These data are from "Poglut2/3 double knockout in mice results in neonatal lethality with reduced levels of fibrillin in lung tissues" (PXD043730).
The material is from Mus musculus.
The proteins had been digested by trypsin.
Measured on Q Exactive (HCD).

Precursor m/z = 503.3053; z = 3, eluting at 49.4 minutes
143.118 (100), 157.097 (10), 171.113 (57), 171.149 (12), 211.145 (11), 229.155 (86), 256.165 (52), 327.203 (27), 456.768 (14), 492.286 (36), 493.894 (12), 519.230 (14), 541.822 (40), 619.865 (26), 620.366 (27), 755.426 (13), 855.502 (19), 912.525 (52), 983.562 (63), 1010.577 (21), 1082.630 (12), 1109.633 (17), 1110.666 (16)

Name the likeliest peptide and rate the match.
AVVGVVAGGGRIDKPI
Assignment confidence: secure
Other candidates: none in contention

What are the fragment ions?
m/z 143.118: a2
m/z 157.097: VG internal
m/z 171.113: b2
m/z 211.145: y2-H2O
m/z 229.155: y2
m/z 256.165: VVG internal
m/z 327.203: b4
m/z 456.768: y9²⁺
m/z 492.286: y10²⁺
m/z 541.822: y11²⁺
m/z 619.865: y13²⁺
m/z 620.366: y13²⁺ M+1
m/z 855.502: y8
m/z 912.525: y9
m/z 983.562: y10
m/z 1082.630: y11

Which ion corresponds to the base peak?
The ion at m/z 143.118 is a2, corresponding to the first 2 residues (AV), charge 1+, minus CO.

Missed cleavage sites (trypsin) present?
1, namely after R11.

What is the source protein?
Large ribosomal subunit protein uL2 (Rpl8, P62918), residues 164 to 179.